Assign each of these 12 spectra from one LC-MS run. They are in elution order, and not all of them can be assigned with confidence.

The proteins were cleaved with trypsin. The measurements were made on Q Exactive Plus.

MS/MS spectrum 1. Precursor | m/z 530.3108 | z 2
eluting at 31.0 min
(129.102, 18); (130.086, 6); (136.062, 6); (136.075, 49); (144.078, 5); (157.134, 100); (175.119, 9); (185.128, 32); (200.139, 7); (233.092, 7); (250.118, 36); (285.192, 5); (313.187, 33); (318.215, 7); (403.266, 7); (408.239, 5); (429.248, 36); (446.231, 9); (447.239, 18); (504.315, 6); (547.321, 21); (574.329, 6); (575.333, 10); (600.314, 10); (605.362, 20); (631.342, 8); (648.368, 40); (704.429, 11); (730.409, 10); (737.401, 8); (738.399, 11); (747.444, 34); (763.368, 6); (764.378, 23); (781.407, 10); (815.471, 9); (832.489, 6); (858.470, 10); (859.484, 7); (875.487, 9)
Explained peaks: a2 = 157.13; y6 = 648.37; y4-NH3 = 429.25; y7 = 747.44; b3 = 313.19; b2 = 185.13; y5 = 547.32; y1-H2O = 129.10; y8-NH3 = 858.47; y7-NH3 = 730.41; y8 = 875.49; y6-NH3 = 631.34; y2 = 318.22; y1-NH3 = 130.09; a3 = 285.19
Match: AIQVTTGAK[Carbamyl]K
ID confidence: 90%
Intensity explained: 55% | Bonds covered: 5 of 9 | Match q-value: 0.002 | Stretches of unproven order: A1-I2, T6-A8, K9-K10

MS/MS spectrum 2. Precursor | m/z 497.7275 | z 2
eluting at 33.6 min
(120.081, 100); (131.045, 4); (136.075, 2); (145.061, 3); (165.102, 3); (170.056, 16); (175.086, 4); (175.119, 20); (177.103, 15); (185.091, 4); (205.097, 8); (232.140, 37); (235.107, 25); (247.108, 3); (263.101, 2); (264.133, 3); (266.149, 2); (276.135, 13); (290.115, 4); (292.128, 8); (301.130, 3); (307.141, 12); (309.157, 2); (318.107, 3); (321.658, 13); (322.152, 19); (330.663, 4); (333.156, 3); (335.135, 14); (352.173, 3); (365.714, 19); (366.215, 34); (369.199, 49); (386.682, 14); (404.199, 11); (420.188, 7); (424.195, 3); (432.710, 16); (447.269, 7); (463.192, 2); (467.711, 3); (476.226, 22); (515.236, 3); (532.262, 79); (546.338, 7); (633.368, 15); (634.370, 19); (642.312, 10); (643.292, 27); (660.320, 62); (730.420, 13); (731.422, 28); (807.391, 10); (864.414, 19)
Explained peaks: immonium F = 120.08; y4 = 532.26; y5 = 660.32; y3 = 369.20; y2 = 232.14; y5-NH3 = 643.29; y1 = 175.12; y7 = 864.41; y5-NH3^2 = 322.15; b2-H2O = 170.06; y7^2 = 432.71; int GF-CO = 177.10; b3 = 335.14; int FQ = 276.14; a3 = 307.14; y6^2 = 404.20; y6 = 807.39; int QY = 292.13; int GF = 205.10; b1 = 131.05; y5^2 = 330.66; int QY-CO = 264.13; int GFQ = 333.16; y3-NH3 = 352.17; int YH = 301.13; y7-NH3^2 = 424.20; y4-NH3 = 515.24; b4 = 463.19; immonium Y = 136.08
Match: [Carbamyl]-SGFQYHGR
ID confidence: 90%
Intensity explained: 68% | Bonds covered: 7 of 7 | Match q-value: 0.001 | Stretches of unproven order: none

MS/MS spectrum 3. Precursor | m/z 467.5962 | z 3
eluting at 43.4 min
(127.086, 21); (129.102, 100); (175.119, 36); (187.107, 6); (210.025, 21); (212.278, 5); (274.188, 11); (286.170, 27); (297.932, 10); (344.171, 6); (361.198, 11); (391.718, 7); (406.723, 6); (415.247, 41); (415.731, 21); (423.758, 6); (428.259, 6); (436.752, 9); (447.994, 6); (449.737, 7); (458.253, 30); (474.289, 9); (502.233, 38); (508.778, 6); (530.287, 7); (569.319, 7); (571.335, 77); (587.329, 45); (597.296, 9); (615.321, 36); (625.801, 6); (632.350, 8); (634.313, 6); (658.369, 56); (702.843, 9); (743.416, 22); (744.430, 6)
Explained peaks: y4 = 571.34; y5 = 658.37; a6 = 587.33; b5 = 502.23; y1 = 175.12; b6 = 615.32; y4^2 = 286.17; b7 = 743.42; b8^2 = 415.73; y2 = 361.20; y3 = 474.29; y2-NH3 = 344.17; b8-H2O^2 = 406.72
Match: [Carbamyl]-ARSGSIKSPIWR
ID confidence: 80%

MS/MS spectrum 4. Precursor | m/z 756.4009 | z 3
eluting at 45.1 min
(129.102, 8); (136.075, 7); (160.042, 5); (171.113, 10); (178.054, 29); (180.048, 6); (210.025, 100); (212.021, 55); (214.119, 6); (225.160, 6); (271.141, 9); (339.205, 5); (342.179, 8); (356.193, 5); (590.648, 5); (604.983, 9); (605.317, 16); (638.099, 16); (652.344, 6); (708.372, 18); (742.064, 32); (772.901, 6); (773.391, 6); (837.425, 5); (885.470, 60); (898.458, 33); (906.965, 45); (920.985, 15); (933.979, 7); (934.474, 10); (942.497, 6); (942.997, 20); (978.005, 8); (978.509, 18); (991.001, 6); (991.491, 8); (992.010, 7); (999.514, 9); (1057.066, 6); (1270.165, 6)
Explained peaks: y14^2 = 885.47; y5 = 708.37; y16^2 iso1 = 978.51; y15^2 = 920.99; int GVN = 271.14; y16^2 = 978.01; a1 = 129.10; int GVNA = 342.18; immonium Y = 136.08; y12^2 = 772.90; y16^3 = 652.34; b2 = 214.12; y6 = 837.43
Match: [Carbamyl]-IGVNAPKEVSVHREEIYQR
ID confidence: 25%
Close rivals: IGVNAPK[Carbamyl]EVSVHREEIYQR (10%)
Same sequence; the site is what is uncertain.

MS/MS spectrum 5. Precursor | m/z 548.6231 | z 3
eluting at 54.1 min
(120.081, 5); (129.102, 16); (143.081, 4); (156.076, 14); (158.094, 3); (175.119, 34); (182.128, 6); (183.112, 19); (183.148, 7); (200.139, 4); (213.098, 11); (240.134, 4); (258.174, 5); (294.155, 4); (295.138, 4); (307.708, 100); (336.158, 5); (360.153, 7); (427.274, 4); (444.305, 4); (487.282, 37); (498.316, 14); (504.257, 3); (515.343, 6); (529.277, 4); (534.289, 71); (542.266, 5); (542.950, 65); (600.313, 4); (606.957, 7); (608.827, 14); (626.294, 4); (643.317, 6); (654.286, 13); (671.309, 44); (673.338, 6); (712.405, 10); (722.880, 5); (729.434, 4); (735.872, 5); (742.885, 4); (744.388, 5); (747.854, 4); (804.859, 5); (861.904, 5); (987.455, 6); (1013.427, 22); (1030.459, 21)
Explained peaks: y5^2 = 307.71; p-NH3^3 = 542.95; b5 = 671.31; y8^2 = 487.28; y1 = 175.12; b8-NH3 = 1013.43; b8 = 1030.46; y4-NH3 = 498.32; y10^2 = 608.83; b5-NH3 = 654.29; y6-NH3 = 712.41; int PFD = 360.15; a5 = 643.32; y11^2 = 673.34; y4 = 515.34; immonium F = 120.08; b4 = 542.27; y4^2 = 258.17; b5^2 = 336.16; y6 = 729.43; y10-NH3^2 = 600.31; y3 = 444.31; b1 = 143.08; y12-NH3^2 = 742.89; y3-NH3 = 427.27; y1-NH3 = 158.09
Match: [Carbamyl]-VRENEPFDVALRR
ID confidence: 80%

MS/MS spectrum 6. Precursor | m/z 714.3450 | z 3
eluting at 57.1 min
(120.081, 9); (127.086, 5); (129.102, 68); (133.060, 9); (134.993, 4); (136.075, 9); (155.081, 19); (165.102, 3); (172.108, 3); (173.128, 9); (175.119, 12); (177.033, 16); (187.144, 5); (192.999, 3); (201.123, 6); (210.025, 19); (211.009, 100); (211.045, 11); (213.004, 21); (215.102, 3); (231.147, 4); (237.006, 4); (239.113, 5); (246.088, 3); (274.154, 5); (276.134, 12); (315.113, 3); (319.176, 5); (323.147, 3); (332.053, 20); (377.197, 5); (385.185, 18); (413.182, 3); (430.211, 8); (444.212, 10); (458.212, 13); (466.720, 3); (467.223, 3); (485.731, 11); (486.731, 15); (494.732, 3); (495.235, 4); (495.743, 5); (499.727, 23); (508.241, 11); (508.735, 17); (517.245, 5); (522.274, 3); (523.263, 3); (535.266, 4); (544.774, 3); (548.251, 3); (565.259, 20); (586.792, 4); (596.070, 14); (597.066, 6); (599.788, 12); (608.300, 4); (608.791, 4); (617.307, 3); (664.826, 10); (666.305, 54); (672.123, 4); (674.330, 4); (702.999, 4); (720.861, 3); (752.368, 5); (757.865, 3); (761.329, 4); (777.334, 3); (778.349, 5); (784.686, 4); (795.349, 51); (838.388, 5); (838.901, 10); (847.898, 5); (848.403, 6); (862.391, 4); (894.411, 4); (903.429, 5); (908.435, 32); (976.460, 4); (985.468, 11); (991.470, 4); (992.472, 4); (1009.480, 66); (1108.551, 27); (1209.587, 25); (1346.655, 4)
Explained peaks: y9 = 1009.48; y6 = 666.31; y7 = 795.35; y8 = 908.44; y10 = 1108.55; y11 = 1209.59; y5 = 565.26; b8-NH3^2 = 508.74; b7-NH3^2 = 458.21; y1 = 175.12; int FQ = 276.13; y17^2 = 985.47; y4 = 508.24; y15-H2O^2 = 838.90; y12-H2O^2 = 664.83; int TV-CO = 173.13; immonium F = 120.08; immonium Y = 136.08; b3-NH3 = 430.21; int TV = 201.12; y15^2 iso1 = 848.40; b8^2 = 517.25; b6-NH3 = 778.35; b2 = 319.18; y15^2 = 847.90; int HT = 239.11; y3 = 377.20; y16-NH3^2 = 903.43; y12 = 1346.66; b10-H2O^2 = 608.30; y17-H2O^2 = 976.46; y9-H2O iso1 = 992.47; b10-NH3^2 = 608.79; y9-H2O = 991.47; y14-NH3^2 = 757.87; b10^2 = 617.31; b1 = 172.11; y7-H2O = 777.33; b7^2 = 466.72; int GQH = 323.15
Match: [Carbamyl]-KFQYGQHTVTLETGMMAR
ID confidence: 70%
Close rivals: K[Carbamyl]FQYGQHTVTLETGMMAR (20%)
Same sequence; the site is what is uncertain.

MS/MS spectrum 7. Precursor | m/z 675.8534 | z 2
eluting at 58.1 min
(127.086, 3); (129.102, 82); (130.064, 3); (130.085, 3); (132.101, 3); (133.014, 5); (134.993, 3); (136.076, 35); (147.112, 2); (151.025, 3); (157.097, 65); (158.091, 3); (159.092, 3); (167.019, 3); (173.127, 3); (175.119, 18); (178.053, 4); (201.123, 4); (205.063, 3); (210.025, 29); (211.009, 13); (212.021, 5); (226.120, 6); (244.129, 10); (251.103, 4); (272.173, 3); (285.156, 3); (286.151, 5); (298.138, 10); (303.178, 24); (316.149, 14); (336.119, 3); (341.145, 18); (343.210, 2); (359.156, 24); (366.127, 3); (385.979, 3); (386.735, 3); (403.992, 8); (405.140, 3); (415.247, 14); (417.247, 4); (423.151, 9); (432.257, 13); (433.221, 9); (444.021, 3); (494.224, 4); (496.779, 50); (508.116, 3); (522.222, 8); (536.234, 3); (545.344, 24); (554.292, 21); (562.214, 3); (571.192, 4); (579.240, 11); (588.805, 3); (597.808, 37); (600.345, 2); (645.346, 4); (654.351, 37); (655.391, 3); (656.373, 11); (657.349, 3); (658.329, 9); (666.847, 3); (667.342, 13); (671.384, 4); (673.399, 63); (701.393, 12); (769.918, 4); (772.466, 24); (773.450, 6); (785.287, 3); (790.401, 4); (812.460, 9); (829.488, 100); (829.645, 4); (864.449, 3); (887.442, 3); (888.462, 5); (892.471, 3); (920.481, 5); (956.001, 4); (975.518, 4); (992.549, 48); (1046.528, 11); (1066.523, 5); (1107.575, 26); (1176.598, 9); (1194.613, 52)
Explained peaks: y7 = 829.49; a1 = 129.10; b1 = 157.10; y5 = 673.40; y10 = 1194.61; y8^2 = 496.78; y8 = 992.55; y10^2 = 597.81; immonium Y = 136.08; y9 = 1107.58; y6 = 772.47; y4 = 545.34; b3 = 359.16; y9^2 = 554.29; b3-H2O = 341.15; y7^2 = 415.25; y3 = 432.26; p-NH3^2 = 667.34; b5 = 579.24; y5-NH3 = 656.37; b2 = 244.13; y10-H2O = 1176.60; y7-NH3 = 812.46; int SDYG = 423.15; b4 = 522.22; b2-H2O = 226.12; int RE = 286.15; y8-NH3 = 975.52; a4 = 494.22; y1-NH3 = 130.09; y5-H2O = 655.39; p-H2O^2 = 666.85; int SDY = 366.13; int GVQ = 285.16; int DYG = 336.12; y6^2 = 386.74; y10-H2O^2 = 588.81; y1 = 147.11
Match: [Carbamyl]-LSDYGVQLREK
ID confidence: 85%
Intensity explained: 71% | Bonds covered: 9 of 10 | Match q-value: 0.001 | Stretches of unproven order: R9-E10

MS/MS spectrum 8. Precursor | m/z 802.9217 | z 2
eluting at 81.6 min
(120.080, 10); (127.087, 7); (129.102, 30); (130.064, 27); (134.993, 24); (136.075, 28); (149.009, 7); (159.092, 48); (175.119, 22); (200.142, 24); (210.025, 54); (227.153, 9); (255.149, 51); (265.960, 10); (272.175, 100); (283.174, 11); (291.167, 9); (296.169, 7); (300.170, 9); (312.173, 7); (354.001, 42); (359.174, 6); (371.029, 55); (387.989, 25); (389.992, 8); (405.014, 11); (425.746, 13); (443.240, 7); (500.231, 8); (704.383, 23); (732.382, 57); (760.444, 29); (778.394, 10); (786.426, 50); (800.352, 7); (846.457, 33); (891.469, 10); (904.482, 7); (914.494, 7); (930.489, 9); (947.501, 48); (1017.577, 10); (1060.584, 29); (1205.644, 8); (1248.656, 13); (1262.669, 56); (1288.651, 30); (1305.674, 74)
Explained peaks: a2 = 272.18; y11 = 1305.67; immonium W = 159.09; y7 = 947.50; y6 = 846.46; y11-NH3 = 1288.65; y8 = 1060.58; y1 = 175.12; y10 = 1248.66; y7-NH3 = 930.49; b2 = 300.17; int LGGM = 359.17
Match: WLGGMLTNWK[Carbamyl]TVR
ID confidence: 85%
Intensity explained: 36% | Bonds covered: 6 of 12 | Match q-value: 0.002 | Stretches of unproven order: W1-L2, G4-M5, N8-V12

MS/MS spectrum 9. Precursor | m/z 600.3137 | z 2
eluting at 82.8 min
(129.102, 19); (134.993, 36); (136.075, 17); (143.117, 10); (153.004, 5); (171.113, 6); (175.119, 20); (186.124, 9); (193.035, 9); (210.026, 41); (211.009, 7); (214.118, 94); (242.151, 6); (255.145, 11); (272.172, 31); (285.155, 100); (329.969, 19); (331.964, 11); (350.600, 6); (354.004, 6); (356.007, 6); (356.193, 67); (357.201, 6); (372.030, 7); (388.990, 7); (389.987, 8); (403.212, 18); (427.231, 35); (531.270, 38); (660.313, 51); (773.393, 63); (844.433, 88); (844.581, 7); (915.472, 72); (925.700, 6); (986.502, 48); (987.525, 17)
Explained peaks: b3 = 285.16; b2 = 214.12; y7 = 844.43; y8 = 915.47; b4 = 356.19; y6 = 773.39; y5 = 660.31; y9 = 986.50; y4 = 531.27; b5 = 427.23; y2 = 272.17; y1 = 175.12; y3 = 403.21; y2-NH3 = 255.15; int VA-CO = 143.12; a2 = 186.12; int VA = 171.11; int VAA = 242.15
Match: [Carbamyl]-AVAAALEQMPR
ID confidence: 90%
Intensity explained: 76% | Bonds covered: 9 of 10 | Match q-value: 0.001 | Stretches of unproven order: A1-V2

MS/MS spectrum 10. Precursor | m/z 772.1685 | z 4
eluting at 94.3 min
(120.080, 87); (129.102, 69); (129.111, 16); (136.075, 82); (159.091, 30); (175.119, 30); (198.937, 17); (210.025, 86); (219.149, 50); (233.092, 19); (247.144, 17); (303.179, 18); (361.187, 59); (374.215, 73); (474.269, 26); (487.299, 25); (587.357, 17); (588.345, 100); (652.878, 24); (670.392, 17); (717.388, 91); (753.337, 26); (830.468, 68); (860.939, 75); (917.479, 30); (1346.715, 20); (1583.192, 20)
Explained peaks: y5 = 588.35; y6 = 717.39; immonium F = 120.08; immonium Y = 136.08; b16^2 = 860.94; y3 = 374.22; y7 = 830.47; b3 = 361.19; a2 = 219.15; b17^2 = 917.48; y1 = 175.12; b4 = 474.27; y4 = 487.30; y12-NH3 = 1346.72; y2 = 303.18; b6-CH4SO = 670.39; b5 = 587.36; b2 = 247.14
Match: FVNILM[Oxidation]VDGKKSTAEAIVYSALETLAQR with an M+2 precursor
ID confidence: 90%
Intensity explained: 74% | Bonds covered: 13 of 27 | Stretches of unproven order: F1-V2, M6-A16, V18-A21

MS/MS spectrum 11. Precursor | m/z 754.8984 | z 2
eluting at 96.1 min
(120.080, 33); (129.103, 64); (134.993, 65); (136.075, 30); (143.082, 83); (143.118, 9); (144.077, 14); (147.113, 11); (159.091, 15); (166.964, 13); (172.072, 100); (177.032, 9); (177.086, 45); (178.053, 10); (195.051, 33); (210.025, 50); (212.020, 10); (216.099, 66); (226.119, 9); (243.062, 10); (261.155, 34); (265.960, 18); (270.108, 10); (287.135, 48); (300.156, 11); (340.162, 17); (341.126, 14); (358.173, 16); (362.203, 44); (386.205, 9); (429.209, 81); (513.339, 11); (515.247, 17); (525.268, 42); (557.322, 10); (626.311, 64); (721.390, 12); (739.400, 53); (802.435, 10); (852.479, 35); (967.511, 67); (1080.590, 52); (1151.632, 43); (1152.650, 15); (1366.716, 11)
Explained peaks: b1 = 143.08; b4 = 429.21; y8 = 967.51; int SQ = 216.10; y1-H2O = 129.10; y5 = 626.31; y6 = 739.40; y9 = 1080.59; int SQA = 287.14; y3 = 362.20; y10 = 1151.63; y4 = 525.27; y7 = 852.48; y2 = 261.16; immonium Y = 136.08; b3-H2O = 340.16; b3 = 358.17; y6-H2O = 721.39; int ALD = 300.16; y12 = 1366.72; y1 = 147.11
Match: [Carbamyl]-VSQALDILTYTNK
ID confidence: 90%
Intensity explained: 62% | Bonds covered: 11 of 12 | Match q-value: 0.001 | Stretches of unproven order: S2-Q3

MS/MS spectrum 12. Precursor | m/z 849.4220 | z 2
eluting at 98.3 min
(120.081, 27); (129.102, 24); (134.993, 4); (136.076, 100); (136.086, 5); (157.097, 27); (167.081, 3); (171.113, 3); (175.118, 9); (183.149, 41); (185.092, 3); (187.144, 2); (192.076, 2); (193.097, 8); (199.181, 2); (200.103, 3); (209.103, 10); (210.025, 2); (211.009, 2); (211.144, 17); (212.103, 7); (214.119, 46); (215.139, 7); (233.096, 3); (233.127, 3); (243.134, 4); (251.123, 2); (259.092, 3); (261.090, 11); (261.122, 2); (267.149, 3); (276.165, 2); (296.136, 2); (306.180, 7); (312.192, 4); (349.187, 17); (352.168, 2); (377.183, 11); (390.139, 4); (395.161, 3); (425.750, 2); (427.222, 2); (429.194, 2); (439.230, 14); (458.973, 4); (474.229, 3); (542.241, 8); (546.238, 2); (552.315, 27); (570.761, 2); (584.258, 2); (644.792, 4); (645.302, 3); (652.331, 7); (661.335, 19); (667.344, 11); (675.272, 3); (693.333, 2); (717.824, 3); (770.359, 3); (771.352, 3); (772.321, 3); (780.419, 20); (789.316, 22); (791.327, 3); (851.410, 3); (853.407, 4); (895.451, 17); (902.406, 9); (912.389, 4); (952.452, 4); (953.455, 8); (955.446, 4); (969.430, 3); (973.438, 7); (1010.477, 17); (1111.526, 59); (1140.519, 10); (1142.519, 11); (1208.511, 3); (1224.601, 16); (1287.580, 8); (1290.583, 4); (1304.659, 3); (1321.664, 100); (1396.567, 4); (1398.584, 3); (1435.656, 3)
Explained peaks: y11 = 1321.66; immonium Y = 136.08; y9 = 1111.53; b2 = 214.12; int PI-CO = 183.15; y4 = 552.32; b1 = 157.10; a1 = 129.10; y6 = 780.42; y11^2 = 661.34; int PI = 211.14; a3 = 349.19; y7 = 895.45; y8 = 1010.48; y10 = 1224.60; y3 = 439.23; b3 = 377.18; y5 = 667.34; y1 = 175.12; int PITDD = 542.24; y11-H2O^2 = 652.33; int IT = 215.14; int PIT = 312.19; int YP-CO = 233.13; b4 = 474.23; y2 = 276.17; int YP = 261.12; int PITD = 427.22; int IT-CO = 187.14
Match: [Carbamyl]-LGYPITDDLDIYTR
ID confidence: 90%
Intensity explained: 69% | Bonds covered: 13 of 13 | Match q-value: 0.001 | Stretches of unproven order: none